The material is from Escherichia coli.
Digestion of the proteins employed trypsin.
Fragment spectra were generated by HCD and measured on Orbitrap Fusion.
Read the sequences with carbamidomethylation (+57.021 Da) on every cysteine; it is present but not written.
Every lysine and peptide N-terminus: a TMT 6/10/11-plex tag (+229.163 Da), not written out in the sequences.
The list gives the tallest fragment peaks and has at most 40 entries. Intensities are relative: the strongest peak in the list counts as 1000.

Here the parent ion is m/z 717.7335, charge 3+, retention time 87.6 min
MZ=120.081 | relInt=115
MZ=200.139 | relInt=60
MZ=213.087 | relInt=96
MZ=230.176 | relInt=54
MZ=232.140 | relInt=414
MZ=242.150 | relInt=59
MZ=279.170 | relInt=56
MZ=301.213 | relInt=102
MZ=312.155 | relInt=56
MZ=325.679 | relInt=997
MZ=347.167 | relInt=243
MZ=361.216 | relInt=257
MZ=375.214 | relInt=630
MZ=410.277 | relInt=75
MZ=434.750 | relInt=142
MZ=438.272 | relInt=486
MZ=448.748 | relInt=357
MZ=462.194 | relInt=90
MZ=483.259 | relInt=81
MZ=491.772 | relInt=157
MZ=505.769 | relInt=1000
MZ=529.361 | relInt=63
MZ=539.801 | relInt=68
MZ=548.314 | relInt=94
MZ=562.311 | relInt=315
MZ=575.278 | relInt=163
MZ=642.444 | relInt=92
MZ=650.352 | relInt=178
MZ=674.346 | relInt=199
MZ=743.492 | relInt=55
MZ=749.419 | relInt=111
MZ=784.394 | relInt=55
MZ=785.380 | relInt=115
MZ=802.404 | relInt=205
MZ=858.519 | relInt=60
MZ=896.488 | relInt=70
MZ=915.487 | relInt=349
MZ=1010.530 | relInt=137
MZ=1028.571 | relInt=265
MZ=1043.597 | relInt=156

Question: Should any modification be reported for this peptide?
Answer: No, nothing to report.

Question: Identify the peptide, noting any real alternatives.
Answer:
- AHPDVFNILLQVLDDGR | confident

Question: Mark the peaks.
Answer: immonium F 120.08; internal PD 213.09; y2 232.14; internal LQ 242.15; internal PDV 312.16; b4^2 325.68; y3 347.17; b5^2 375.21; a2 410.28; b2 438.27; b6^2 448.75; y4 462.19; b7^2 505.77; b8^2 562.31; y5 575.28; b4 650.35; y6 674.35; b5 749.42; y7-18 784.39; y7-17 785.38; y7 802.40; b6 896.49; y8 915.49; b7 1010.53; y9 1028.57

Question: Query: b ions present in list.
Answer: b2, b4, b5, b6, b7 and b8.